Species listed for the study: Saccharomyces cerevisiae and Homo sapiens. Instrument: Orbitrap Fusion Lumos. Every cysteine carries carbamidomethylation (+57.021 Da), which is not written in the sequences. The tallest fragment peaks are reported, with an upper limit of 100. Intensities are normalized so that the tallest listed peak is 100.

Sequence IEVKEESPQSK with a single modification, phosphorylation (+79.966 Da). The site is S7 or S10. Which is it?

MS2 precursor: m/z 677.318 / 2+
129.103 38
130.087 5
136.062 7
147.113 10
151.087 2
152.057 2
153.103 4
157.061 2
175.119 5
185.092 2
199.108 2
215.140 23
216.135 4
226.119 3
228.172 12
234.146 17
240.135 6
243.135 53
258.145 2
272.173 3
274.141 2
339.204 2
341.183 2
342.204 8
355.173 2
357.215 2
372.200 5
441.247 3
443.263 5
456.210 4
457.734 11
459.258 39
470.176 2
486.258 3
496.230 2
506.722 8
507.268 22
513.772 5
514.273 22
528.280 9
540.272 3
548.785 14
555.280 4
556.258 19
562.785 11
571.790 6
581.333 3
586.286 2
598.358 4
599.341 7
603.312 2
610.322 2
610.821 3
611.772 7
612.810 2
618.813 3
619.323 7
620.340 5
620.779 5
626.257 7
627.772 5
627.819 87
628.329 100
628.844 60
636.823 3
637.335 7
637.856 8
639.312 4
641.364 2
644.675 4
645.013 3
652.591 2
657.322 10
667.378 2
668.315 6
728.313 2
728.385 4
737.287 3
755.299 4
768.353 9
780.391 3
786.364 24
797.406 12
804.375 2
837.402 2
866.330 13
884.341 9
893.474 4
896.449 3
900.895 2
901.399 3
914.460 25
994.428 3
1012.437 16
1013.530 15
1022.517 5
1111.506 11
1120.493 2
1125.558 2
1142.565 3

It is on S7, making the peptide IEVKEES[+79.9663]PQSK. The observation of y2 at 234.146, y4 at 459.258 and b9 at 1120.493 is consistent with S7 and inconsistent with S10.

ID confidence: 99%
Fragment annotation: 129.10 y1-H2O | 130.09 y1-NH3 | 147.11 y1 | 215.14 a2 | 216.14 y2-H2O | 226.12 PQ internal | 228.17 VK internal | 234.15 y2 | 240.14 KE-H2O internal | 243.14 b2 | 258.15 KE internal | 339.20 EVK-H2O internal | 342.20 b3 | 357.22 EVK internal | 441.25 y4-H2O | 457.73 y8-H3PO4^2+ | 459.26 y4 | 486.26 EVKE internal | 506.72 y8^2+ | 507.27 y9-H3PO4^2+ | 528.28 y5-H3PO4 | 555.28 b10-H3PO4^2+ | 556.26 y9^2+ | 571.79 y10-H3PO4^2+ | 581.33 b5-H2O | 599.34 b5 | 611.77 y10-H2O^2+ | 620.78 y10^2+ | 626.26 y5 | 628.33 parent-H3PO4^2+ | 657.32 y6-H3PO4 | 668.32 parent-H2O^2+ | 728.39 b6 | 737.29 y6-H2O | 755.30 y6 | 786.36 y7-H3PO4 | 797.41 b7-H3PO4 | 866.33 y7-H2O | 884.34 y7 | 914.46 y8-H3PO4 | 994.43 y8-H2O | 1012.44 y8 | 1013.53 y9-H3PO4 | 1022.52 b9-H3PO4 | 1111.51 y9 | 1120.49 b9 | 1142.57 y10-H3PO4